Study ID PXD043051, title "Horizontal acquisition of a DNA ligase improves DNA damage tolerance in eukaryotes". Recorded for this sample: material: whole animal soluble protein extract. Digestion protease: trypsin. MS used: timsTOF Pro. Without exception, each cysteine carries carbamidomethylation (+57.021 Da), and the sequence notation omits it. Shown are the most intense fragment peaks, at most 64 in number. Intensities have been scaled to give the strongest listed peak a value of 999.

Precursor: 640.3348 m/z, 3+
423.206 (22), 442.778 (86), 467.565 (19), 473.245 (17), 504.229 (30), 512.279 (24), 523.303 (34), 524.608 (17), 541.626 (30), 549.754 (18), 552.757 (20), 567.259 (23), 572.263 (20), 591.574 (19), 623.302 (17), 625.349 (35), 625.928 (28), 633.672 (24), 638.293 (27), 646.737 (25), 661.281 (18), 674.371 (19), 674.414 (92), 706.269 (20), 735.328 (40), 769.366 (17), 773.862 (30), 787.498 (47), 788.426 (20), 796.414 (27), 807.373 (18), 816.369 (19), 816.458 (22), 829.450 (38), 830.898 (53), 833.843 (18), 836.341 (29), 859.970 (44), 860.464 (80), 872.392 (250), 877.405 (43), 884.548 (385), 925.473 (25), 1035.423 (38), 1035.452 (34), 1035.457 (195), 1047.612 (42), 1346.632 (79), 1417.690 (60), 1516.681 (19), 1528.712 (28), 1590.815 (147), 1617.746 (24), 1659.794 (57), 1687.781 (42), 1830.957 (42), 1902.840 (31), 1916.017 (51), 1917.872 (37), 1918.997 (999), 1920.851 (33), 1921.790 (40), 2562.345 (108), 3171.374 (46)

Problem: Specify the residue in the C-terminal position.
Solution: The residue is lysine (K).

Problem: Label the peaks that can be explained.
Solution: 674.414 y6, 787.498 y7, 884.548 y8, 442.778 y8++, 1047.612 y9, 674.371 y11++, 1590.815 y13, 859.970 y14++, 572.263 b5, 735.328 b6, 872.392 b7, 1035.452 b8, 623.302 b10++, 1346.632 b11, 1417.690 b12, 773.862 b13++, 1659.794 b14, 1830.957 y15-NH3, 1528.712 b13-H2O, 1918.997 p, 860.464 y14++ isotope

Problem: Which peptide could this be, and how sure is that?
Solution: AEKENYHYPITAELLK - 99%

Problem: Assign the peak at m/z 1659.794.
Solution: The ion b14 gives the peak at m/z 1659.794; it corresponds to the first 14 residues (AEKENYHYPITAEL), charge 1+.

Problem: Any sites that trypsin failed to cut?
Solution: After K3; 1 in total.

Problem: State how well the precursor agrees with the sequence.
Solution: From the calculated m/z, 640.3352, an error of -0.6 ppm follows.

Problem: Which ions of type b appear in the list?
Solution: b5, b6, b7, b8, b10, b11, b12, b13 and b14.